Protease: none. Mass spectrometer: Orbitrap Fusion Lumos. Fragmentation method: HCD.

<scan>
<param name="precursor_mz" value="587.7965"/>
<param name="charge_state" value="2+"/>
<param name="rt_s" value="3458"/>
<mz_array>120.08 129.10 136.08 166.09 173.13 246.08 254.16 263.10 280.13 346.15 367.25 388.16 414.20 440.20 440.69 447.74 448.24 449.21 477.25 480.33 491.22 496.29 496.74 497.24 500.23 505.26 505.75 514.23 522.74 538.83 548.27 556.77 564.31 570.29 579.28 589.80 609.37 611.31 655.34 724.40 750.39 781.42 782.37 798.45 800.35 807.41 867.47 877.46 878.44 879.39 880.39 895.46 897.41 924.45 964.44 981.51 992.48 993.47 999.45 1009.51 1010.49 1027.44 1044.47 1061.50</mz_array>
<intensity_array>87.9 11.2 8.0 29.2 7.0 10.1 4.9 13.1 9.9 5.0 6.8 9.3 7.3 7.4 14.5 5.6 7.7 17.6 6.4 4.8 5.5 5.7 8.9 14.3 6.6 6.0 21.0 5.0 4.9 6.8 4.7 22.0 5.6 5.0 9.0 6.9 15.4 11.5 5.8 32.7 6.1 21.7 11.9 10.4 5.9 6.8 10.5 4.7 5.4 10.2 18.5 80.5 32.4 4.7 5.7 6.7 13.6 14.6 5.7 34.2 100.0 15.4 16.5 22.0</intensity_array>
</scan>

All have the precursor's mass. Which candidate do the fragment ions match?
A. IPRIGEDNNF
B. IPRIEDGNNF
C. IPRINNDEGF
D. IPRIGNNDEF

B, sequence IPRIEDGNNF. Matched b and y ions: 11 for A, 13 for B, 7 for C and 7 for D.

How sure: almost certain, 99%
Peak annotations: 120.08 immonium F; 895.46 b(8); 1009.51 b(9); 724.40 b(6); 166.09 y(1); 1061.50 y(9); 781.42 b(7); 1044.47 y(9)-NH3; 609.37 b(5); 992.48 b(9)-NH3; 263.10 y(2)-NH3; 611.31 internal-PRIED; 867.47 a(8); 280.13 y(2); 579.28 parent-NH3²⁺; 496.74 b(9)-NH3²⁺; 448.24 b(8)²⁺; 367.25 b(3); 981.51 a(9); 505.26 b(9)²⁺; 496.29 internal-PRIE; 964.44 y(8); 878.44 b(8)-NH3; 522.74 y(9)-NH3²⁺; 254.16 internal-PR; 480.33 b(4); 877.46 b(8)-H2O